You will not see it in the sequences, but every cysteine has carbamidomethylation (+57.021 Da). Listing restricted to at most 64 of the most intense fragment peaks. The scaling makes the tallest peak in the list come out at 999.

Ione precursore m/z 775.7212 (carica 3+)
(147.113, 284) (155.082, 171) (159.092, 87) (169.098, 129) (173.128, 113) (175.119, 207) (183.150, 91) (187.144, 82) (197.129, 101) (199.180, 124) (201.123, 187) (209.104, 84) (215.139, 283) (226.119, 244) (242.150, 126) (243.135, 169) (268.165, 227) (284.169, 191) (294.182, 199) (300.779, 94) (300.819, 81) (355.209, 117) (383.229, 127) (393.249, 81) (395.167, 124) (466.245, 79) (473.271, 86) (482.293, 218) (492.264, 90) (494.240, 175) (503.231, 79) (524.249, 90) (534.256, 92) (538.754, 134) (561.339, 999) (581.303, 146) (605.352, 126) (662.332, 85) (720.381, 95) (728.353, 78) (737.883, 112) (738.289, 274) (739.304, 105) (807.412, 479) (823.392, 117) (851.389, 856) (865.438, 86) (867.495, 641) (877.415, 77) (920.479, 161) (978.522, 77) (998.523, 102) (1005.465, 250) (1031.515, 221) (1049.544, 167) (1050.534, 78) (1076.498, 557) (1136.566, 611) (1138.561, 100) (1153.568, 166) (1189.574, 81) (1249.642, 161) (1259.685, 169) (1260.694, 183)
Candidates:
- AADHVEDLPGALST[Formyl]LSDLHAHK [moderate, 80%]
- AADHVEDLPGALS[Formyl]TLSDLHAHK [very low, 10%]
The peaks do not settle the modification site.
Assigned peaks (first sequence): 147.113 = y1; 155.082 = internal-PG; 173.128 = internal-LS-CO; 201.123 = internal-LS; 209.104 = internal-HA; 215.139 = internal-T[Formyl]L-CO; 226.119 = internal-PGA; 242.150 = internal-GAL; 243.135 = internal-T[Formyl]L; 268.165 = internal-LPG; 284.169 = y2; 355.209 = y3; 395.167 = b4; 492.264 = y4; 494.240 = b5; 503.231 = b10++; 538.754 = b11++; 605.352 = y5; 720.381 = y6; 737.883 = y14++; 807.412 = y7; 823.392 = a8; 851.389 = b8; 920.479 = y8; 1005.465 = b10; 1031.515 = y9-H2O; 1049.544 = y9; 1076.498 = b11; 1136.566 = y10; 1189.574 = b12; 1249.642 = y11

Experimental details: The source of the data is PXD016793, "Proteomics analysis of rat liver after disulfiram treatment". The analysed material came from Rattus norvegicus. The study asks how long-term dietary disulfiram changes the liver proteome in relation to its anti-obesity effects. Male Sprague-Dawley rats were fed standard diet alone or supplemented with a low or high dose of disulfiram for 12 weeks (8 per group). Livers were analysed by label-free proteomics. Experimental condition: strain: Sprague-Dawley; material: liver; treatment: none (standard diet alone); dose: 0 mg/kg body weight; medium: standard diet; time: 12 weeks. Protein cleavage by trypsin. Instrument: Q Exactive (fragmentation by HCD).